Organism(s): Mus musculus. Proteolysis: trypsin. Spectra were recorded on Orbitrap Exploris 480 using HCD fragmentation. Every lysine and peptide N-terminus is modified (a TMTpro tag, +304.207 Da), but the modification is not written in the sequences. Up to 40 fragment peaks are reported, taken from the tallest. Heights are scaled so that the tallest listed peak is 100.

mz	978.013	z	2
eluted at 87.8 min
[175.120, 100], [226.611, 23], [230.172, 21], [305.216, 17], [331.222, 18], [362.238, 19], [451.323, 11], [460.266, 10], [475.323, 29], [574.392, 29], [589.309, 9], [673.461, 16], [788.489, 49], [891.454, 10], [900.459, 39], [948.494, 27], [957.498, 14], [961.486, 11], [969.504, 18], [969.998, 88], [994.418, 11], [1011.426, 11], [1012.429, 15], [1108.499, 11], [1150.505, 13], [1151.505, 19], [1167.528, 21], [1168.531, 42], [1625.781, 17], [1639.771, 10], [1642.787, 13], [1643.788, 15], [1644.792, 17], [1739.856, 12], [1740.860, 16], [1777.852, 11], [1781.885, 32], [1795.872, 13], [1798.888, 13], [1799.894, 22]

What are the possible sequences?
GLVVDMNGFEEERR (99%)

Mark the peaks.
175.120 [y1] | 305.216 [cleaved tag] | 331.222 [y2] | 362.238 [b1] | 460.266 [y3] | 475.323 [b2] | 574.392 [b3] | 589.309 [y4] | 673.461 [b4] | 788.489 [b5] | 969.504 [p-NH3²⁺] | 1150.505 [y9-NH3] | 1151.505 [y9-NH3 13C] | 1167.528 [y9]

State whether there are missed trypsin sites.
After R13; 1 in total.